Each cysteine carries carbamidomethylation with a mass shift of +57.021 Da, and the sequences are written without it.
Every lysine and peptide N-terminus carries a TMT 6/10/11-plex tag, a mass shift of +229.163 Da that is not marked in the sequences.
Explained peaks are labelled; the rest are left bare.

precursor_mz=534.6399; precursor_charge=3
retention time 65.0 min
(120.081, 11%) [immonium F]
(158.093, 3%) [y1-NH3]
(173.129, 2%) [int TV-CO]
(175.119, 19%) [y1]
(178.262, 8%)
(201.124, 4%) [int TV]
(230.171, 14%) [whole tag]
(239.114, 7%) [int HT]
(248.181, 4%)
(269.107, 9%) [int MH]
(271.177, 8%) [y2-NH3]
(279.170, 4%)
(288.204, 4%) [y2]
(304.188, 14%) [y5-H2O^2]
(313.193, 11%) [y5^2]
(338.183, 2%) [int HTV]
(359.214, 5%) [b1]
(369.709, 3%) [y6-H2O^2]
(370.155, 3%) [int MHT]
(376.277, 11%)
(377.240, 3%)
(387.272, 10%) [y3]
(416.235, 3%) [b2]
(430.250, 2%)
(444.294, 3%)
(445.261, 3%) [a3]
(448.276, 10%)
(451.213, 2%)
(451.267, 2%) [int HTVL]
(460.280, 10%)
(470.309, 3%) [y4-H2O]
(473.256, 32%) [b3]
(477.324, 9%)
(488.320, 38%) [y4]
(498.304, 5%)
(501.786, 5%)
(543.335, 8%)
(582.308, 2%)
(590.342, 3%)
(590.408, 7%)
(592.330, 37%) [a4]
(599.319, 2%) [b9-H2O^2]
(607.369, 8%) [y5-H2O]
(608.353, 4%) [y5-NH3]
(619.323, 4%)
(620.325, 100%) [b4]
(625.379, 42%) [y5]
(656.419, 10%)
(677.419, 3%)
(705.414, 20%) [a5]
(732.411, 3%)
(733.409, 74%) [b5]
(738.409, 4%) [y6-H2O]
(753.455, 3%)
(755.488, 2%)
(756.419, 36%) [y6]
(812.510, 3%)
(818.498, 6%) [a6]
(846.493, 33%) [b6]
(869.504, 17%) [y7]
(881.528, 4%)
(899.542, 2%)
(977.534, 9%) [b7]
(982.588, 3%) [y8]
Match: EGGFLLMHTVLR
Match confidence: almost certain
Could also be: none
Calculated mass: 1600.8962 Da | Mass error: +1.0 ppm | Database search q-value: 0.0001 | Observed mass: 1600.898 Da

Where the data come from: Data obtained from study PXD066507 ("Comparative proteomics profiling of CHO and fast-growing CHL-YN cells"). Material from Cricetulus griseus was analysed. Conditions of this sample: tmt channels: CHO-K1-IgG cells, CHL-YN-IgG cells, lung tissue (triplicates); fraction: 24. Protein digestion was performed with trypsin. Acquisition: HCD on Orbitrap Fusion Lumos.